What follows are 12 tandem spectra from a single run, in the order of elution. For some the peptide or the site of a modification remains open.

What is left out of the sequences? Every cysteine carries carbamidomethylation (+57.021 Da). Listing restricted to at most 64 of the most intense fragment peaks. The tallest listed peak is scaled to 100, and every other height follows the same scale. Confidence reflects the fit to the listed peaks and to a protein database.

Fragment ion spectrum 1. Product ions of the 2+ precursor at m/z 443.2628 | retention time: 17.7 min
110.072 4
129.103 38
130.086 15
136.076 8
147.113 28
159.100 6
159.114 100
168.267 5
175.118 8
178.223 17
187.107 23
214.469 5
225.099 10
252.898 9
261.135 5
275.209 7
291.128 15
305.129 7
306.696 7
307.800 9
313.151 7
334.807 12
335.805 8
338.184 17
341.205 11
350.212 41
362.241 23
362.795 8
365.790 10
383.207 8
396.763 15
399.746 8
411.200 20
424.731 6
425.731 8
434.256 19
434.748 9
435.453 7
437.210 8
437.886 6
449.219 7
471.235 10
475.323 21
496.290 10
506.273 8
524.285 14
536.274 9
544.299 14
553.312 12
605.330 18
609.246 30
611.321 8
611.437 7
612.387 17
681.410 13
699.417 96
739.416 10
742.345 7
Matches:
  SVSHISKK [99%]
Modifications: none | Bonds covered: 7 of 7 | Order not shown by the fragments: none
Fragment matches: 110.072 [immonium H], 129.103 [y1-H2O], 130.086 [y1-NH3], 147.113 [y1], 159.114 [a2], 187.107 [b2], 225.099 [SH internal], 275.209 [y2], 306.696 [y5²⁺], 338.184 [SHI internal], 341.205 [y6-H2O²⁺], 350.212 [y6²⁺], 362.241 [y3], 383.207 [a4], 399.746 [y7²⁺], 411.200 [b4], 434.256 [precursor-H2O²⁺], 434.748 [precursor-NH3²⁺], 475.323 [y4], 496.290 [a5], 506.273 [b5-H2O], 524.285 [b5], 611.321 [b6], 612.387 [y5], 681.410 [y6-H2O], 699.417 [y6], 739.416 [b7]

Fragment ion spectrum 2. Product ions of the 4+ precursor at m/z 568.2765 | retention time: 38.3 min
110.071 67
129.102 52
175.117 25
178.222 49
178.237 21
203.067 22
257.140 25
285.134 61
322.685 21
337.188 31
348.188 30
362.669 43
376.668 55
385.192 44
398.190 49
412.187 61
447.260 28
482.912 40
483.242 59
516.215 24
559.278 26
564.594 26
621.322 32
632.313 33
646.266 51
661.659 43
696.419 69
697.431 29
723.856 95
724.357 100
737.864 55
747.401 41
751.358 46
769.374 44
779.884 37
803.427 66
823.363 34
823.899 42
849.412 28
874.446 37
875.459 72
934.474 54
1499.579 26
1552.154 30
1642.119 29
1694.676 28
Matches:
  GCGRPSHAPCLGIHHAEWAR picked at isotope +1 [80%]
  something unlisted [20%]
Fragment matches: 110.071 [immonium H], 175.117 [y1], 376.668 [b7²⁺], 385.192 [y6²⁺], 412.187 [b8²⁺], 482.912 [y12³⁺], 483.242 [y12³⁺ M+1], 632.313 [y5], 723.856 [y12²⁺], 724.357 [y12²⁺ M+1], 751.358 [y6-H2O], 769.374 [y6], 823.363 [b8]

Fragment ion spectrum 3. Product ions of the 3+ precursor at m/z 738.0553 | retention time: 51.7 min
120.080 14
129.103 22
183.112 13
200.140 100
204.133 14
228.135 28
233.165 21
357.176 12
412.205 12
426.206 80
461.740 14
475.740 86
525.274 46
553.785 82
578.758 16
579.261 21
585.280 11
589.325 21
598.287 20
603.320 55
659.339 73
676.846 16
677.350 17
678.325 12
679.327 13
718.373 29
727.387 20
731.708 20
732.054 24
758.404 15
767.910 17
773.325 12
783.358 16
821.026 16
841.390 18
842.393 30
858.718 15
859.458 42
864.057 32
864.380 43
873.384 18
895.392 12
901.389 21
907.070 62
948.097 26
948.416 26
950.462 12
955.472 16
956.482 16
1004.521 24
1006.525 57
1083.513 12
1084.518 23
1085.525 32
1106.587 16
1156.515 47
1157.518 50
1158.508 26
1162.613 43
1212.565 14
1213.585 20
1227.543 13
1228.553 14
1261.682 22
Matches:
  LREEGHEVVGVFTVPDKDGK picked at isotope +1 [90%]
Modifications: none | Bonds covered: 9 of 19 | Order not shown by the fragments: L1-E7, P15-D18, G19-K20
Fragment matches: 120.080 [immonium F], 129.103 [y1-H2O], 204.133 [y2], 426.206 [b7²⁺], 475.740 [b8²⁺], 525.274 [b9²⁺], 553.785 [b10²⁺], 603.320 [b11²⁺], 659.339 [y6], 718.373 [b13-H2O²⁺], 758.404 [y7], 767.910 [b14-H2O²⁺], 859.458 [y8], 1004.521 [b18²⁺], 1006.525 [y9], 1162.613 [y11], 1261.682 [y12]

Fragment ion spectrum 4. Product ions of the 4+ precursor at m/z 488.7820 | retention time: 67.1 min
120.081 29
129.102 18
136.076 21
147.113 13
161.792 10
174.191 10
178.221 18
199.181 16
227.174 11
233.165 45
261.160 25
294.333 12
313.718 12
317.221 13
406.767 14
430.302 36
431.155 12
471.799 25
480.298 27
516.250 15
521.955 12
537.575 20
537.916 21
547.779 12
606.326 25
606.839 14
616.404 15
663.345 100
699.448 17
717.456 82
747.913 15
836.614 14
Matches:
  DRIEEIRLEGNPVILGK picked at isotope +1 [90%]
Modifications: none | Bonds covered: 5 of 16 | Order not shown by the fragments: D1-G10, P12-V13, L15-G16
Fragment matches: 129.102 [y1-H2O], 147.113 [y1], 313.718 [y6²⁺], 317.221 [y3], 430.302 [y4], 606.326 [b10²⁺], 663.345 [b11²⁺]

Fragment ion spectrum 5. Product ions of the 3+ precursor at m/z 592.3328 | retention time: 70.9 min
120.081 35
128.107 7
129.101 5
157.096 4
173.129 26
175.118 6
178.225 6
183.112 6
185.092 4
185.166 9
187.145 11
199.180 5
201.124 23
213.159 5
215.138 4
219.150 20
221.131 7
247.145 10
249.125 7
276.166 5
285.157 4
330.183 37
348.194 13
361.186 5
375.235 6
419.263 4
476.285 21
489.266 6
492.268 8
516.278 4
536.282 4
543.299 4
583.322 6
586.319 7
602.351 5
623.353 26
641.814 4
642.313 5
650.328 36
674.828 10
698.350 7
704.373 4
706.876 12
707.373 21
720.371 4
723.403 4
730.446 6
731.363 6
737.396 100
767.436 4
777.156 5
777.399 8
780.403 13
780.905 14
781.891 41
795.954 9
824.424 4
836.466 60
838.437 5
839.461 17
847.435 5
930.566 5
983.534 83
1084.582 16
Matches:
  PSGAQSGIFSIKLPASSK [75%]
  something unlisted [25%]
Fragment matches: 120.081 [immonium F], 129.101 [y1-H2O], 157.096 [a2], 185.092 [b2], 489.266 [y5], 586.319 [precursor-H2O³⁺], 602.351 [y6], 698.350 [b8], 723.403 [y14-NH3²⁺], 730.446 [y7], 767.436 [y15²⁺], 795.954 [y16²⁺], 839.461 [y17²⁺], 930.566 [y9]

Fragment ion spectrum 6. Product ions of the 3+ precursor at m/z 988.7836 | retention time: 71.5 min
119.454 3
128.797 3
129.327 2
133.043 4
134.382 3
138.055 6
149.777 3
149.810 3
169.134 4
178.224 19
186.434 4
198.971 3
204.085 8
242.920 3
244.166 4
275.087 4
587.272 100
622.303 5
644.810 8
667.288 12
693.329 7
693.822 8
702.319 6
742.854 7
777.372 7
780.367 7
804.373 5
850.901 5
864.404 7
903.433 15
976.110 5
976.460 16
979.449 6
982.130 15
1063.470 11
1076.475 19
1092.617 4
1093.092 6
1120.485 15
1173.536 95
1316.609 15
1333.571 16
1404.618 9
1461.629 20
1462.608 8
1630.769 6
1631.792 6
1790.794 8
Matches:
  YEFHINVCGPVSVGACPPDSGACQVSR picked at isotope +1 [99%]
Modifications: only the fixed ones | Bonds covered: 13 of 26 | Order not shown by the fragments: Y1-N6, P10-V11, P18-D19, G21-R27
Fragment matches: 133.043 [immonium C(cam)], 587.272 [y11²⁺], 667.288 [y12²⁺], 693.329 [b12-H2O²⁺], 693.822 [b12-NH3²⁺], 702.319 [b12²⁺], 742.854 [b13-H2O²⁺], 777.372 [y7], 780.367 [b14²⁺], 804.373 [b6], 864.404 [y8], 903.433 [b7], 1063.470 [b8], 1076.475 [y10], 1120.485 [b9], 1173.536 [y11], 1316.609 [b11], 1333.571 [y12], 1404.618 [y13], 1461.629 [y14], 1630.769 [b15], 1790.794 [b16]

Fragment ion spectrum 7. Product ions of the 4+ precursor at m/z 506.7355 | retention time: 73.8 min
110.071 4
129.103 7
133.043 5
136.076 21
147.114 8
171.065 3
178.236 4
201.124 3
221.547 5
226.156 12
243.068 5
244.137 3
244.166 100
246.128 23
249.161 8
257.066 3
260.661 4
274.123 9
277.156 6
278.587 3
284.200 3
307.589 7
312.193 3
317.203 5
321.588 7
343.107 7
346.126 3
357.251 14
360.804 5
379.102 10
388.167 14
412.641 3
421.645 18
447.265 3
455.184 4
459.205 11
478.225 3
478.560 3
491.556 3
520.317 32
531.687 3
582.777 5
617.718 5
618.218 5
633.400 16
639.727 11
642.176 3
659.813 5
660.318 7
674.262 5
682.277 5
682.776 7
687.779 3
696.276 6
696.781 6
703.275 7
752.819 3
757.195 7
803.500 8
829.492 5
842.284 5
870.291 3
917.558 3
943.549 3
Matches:
  CINAEDITHNGIIYIPK, carrying an iron(III) ion in place of three protons (+52.911 Da) at an undetermined site [90%]
Fragment matches: 110.071 [immonium H], 129.103 [y1-H2O], 133.043 [a1], 136.076 [immonium Y], 147.114 [y1], 226.156 [y2-H2O], 244.166 [y2], 246.128 [a2], 249.161 [IY-CO internal], 260.661 [y4²⁺], 274.123 [b2], 277.156 [IY internal], 284.200 [GII internal], 317.203 [y5²⁺], 357.251 [y3], 388.167 [b3], 447.265 [GIIY internal], 459.205 [b4], 520.317 [y4], 633.400 [y5], 639.727 [b11²⁺], 696.276 [b12²⁺], 696.781 [b12²⁺ M+1], 752.819 [b13²⁺], 803.500 [y7], 917.558 [y8]

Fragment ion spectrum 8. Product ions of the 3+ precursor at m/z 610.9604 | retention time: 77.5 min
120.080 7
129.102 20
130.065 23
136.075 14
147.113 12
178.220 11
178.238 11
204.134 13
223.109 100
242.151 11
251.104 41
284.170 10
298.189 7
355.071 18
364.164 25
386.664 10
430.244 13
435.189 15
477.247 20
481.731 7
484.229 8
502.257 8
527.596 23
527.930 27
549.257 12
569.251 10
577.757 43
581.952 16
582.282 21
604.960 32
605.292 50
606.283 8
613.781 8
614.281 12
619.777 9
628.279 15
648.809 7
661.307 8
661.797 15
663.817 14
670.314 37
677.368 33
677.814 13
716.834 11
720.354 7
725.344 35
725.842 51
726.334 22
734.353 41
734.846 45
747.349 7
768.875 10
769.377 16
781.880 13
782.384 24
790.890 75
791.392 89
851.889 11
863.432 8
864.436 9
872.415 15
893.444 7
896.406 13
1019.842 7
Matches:
  SYIQLEPVADTVICGK and a calcium ion in place of two protons (+37.947 Da), position not fixed by the fragments [90%]
Fragment matches: 129.102 [y1-H2O], 136.075 [immonium Y], 147.113 [y1], 204.134 [y2], 223.109 [a2], 242.151 [IQ internal], 251.104 [b2], 364.164 [y3], 477.247 [y4], 527.596 [y14³⁺], 527.930 [y14³⁺ M+1], 581.952 [y15³⁺], 582.282 [y15³⁺ M+1], 604.960 [precursor-H2O³⁺], 605.292 [precursor-NH3³⁺], 613.781 [y11²⁺], 614.281 [y11²⁺ M+1], 661.307 [y12-H2O²⁺], 661.797 [y12-NH3²⁺], 670.314 [y12²⁺], 677.368 [y6], 725.344 [y13-H2O²⁺], 725.842 [y13-NH3²⁺], 734.353 [y13²⁺], 781.880 [y14-H2O²⁺], 782.384 [y14-NH3²⁺], 790.890 [y14²⁺], 791.392 [y14²⁺ M+1], 863.432 [y8], 872.415 [y15²⁺]

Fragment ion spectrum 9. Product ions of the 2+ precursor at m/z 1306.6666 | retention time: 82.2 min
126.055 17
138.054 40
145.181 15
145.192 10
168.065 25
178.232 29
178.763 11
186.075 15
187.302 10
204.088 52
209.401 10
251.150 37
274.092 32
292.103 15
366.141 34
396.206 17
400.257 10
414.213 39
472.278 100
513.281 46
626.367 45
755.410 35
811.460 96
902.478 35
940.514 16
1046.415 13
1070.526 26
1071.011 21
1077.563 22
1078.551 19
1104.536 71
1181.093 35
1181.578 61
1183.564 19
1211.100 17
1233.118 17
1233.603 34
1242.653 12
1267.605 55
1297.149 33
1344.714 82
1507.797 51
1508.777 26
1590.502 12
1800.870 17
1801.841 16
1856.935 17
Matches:
  HLYVLEFSDYPGIHEPLEPEVK picked at isotope +1 [99%]
Modifications: none | Bonds covered: 14 of 21 | Order not shown by the fragments: H1-L2, S8-D9, P11-I13, P16-E18, P19-E20
Fragment matches: 251.150 [b2], 396.206 [b3-H2O], 414.213 [b3], 472.278 [y4], 513.281 [b4], 626.367 [b5], 755.410 [b6], 811.460 [y7], 902.478 [b7], 940.514 [y8], 1070.526 [b18²⁺], 1077.563 [y9], 1104.536 [b9], 1181.093 [y20²⁺], 1183.564 [b20²⁺], 1233.118 [b21²⁺], 1267.605 [b10], 1297.149 [precursor-H2O²⁺], 1344.714 [y12], 1507.797 [y13], 1800.870 [b15], 1856.935 [y16]

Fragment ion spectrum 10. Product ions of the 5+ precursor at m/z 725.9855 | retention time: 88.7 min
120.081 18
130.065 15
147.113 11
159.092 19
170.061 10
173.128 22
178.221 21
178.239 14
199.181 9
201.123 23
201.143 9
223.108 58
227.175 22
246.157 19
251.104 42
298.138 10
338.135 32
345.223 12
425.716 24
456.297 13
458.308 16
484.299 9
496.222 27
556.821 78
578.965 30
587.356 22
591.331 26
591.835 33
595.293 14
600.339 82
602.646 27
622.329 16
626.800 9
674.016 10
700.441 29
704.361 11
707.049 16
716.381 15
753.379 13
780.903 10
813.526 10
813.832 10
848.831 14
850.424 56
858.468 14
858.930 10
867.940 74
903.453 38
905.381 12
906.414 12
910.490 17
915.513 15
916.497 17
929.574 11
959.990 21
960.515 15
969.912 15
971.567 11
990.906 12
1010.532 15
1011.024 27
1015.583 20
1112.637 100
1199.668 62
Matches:
  LLAWPDDVPEAVTVVTIAPDFHGVHHGYITNLK picked at isotope +1 [90%]
Modifications: none | Bonds covered: 9 of 32 | Order not shown by the fragments: A3-W4, P5-V14, P19-G23, V24-L32
Fragment matches: 120.081 [immonium F], 147.113 [y1], 159.092 [immonium W], 199.181 [a2], 227.175 [b2], 456.297 [a4], 484.299 [b4], 578.965 [y15³⁺], 591.331 [y10²⁺], 591.835 [y10²⁺ M+1], 602.646 [y16³⁺], 674.016 [y18³⁺], 707.049 [y19³⁺], 753.379 [y13-NH3²⁺], 858.930 [y15-H2O²⁺], 867.940 [y15²⁺], 903.453 [y16²⁺], 959.990 [y17²⁺], 1010.532 [y18²⁺]

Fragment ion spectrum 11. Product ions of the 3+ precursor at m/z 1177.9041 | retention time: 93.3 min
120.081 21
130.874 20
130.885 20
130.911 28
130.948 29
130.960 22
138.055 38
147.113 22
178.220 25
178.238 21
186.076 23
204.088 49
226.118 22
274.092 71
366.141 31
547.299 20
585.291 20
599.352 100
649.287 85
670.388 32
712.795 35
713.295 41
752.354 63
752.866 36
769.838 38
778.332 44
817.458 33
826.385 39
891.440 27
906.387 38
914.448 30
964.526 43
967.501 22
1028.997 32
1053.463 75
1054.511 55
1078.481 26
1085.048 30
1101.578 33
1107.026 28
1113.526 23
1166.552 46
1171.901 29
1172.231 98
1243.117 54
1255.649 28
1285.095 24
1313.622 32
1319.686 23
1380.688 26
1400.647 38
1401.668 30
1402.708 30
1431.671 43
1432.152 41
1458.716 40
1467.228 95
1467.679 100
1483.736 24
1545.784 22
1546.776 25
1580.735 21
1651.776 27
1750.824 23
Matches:
  VTYDVNRDDACDLLVANNYFAHFFAPQNLK picked at isotope +1 [90%]
Modifications: only the fixed ones | Bonds covered: 10 of 29 | Order not shown by the fragments: V1-D9, A10-D12, L13-V15, A16-Y19, F20-A21, P26-L29
Fragment matches: 120.081 [immonium F], 147.113 [y1], 599.352 [y5], 670.388 [y6], 712.795 [b12²⁺], 713.295 [b12²⁺ M+1], 817.458 [y7], 891.440 [y15²⁺], 964.526 [y8], 1078.481 [b9], 1101.578 [y9], 1319.686 [y11]

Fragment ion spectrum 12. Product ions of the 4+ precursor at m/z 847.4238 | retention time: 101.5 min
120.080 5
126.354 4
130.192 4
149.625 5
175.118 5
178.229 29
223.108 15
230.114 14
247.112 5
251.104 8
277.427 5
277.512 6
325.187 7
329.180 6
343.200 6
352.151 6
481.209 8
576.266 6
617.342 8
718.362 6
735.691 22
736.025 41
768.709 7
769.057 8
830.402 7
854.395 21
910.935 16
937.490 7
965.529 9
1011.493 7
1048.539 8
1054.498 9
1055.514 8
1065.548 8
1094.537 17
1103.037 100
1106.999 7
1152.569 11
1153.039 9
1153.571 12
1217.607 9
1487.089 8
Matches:
  SYTFELLTQVPSSILDLVDDHHGSN(deam)GGQTVR [75%]
  something unlisted [25%]
Fragment matches: 120.080 [immonium F], 175.118 [y1], 223.108 [a2], 230.114 [TQ internal], 251.104 [b2], 325.187 [QVP internal], 329.180 [TQV internal], 343.200 [LTQ internal], 352.151 [b3], 481.209 [b4-H2O], 617.342 [y6], 735.691 [y21³⁺], 736.025 [y21³⁺ M+1], 768.709 [y22³⁺], 854.395 [y16²⁺], 910.935 [y17²⁺], 1054.498 [y20²⁺], 1094.537 [y21-NH3²⁺], 1103.037 [y21²⁺], 1152.569 [y22²⁺]

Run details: Peptides were produced with trypsin as the protease. Data were collected with HCD fragmentation on Orbitrap Fusion Lumos.